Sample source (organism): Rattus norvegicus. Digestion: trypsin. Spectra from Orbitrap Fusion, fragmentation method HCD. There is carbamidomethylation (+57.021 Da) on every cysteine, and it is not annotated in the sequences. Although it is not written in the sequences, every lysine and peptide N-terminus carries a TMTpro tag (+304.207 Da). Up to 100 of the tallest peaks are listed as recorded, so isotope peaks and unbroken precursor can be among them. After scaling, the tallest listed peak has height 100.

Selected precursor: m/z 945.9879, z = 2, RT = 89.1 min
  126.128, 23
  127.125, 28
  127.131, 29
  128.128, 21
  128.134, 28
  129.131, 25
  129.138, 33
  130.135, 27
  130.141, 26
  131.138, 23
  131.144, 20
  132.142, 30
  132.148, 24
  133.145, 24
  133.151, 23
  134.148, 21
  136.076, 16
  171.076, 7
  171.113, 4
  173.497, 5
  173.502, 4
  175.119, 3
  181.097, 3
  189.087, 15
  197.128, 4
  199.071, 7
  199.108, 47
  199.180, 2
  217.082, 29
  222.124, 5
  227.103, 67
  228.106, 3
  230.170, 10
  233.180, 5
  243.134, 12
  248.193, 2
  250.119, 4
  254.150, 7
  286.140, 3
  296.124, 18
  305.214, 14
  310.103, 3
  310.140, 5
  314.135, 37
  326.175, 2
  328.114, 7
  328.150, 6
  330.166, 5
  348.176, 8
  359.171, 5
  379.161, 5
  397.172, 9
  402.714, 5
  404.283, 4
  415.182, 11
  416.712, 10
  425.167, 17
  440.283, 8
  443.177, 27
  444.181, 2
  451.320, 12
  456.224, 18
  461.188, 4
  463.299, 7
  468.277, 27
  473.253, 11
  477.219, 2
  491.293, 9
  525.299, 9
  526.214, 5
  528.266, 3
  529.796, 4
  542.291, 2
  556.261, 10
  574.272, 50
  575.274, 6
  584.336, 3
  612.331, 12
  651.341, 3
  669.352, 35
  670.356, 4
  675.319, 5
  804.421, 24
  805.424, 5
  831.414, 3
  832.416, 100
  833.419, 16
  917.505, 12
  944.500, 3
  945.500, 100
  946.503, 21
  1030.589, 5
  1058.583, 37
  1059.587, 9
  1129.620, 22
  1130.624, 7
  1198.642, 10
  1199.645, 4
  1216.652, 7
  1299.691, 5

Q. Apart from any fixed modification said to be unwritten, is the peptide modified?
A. Modifications to report: none.

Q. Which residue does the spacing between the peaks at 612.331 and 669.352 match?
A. The difference is 57.021, which corresponds to glycine (G), residue mass 57.021.

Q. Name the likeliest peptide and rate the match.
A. {"YGSGYLLASTPESEL": "99%"}

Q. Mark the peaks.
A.
ion	m/z
tag reporter	126.128
tag reporter	127.125
tag reporter	127.131
tag reporter	128.128
tag reporter	128.134
tag reporter	129.131
tag reporter	129.138
tag reporter	130.135
tag reporter	130.141
tag reporter	131.138
tag reporter	131.144
tag reporter	132.142
tag reporter	132.148
tag reporter	133.145
tag reporter	133.151
tag reporter	134.148
immonium Y	136.076
y2-18	243.134
STP internal	286.140
PES-18 internal	296.124
whole tag	305.214
TPE-18 internal	310.140
PES internal	314.135
TPE internal	328.150
y3-18	330.166
y3	348.176
STPE internal	415.182
a1	440.283
PESE internal	443.177
PESE internal isotope	444.181
b1	468.277
y4	477.219
b2	525.299
y5-18	556.261
y5	574.272
y5 isotope	575.274
a3	584.336
b3	612.331
b4-18	651.341
b4	669.352
b4 isotope	670.356
y6	675.319
a5	804.421
a5 isotope	805.424
b5	832.416
b5 isotope	833.419
a7	1030.589
b7	1058.583
b7 isotope	1059.587
b8	1129.620
b8 isotope	1130.624
b9-18	1198.642
b9-18 isotope	1199.645
b9	1216.652
b10-18	1299.691

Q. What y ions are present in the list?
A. y3, y4, y5 and y6.

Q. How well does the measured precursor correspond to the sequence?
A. The expected m/z is 945.9864, making the error +1.5 ppm.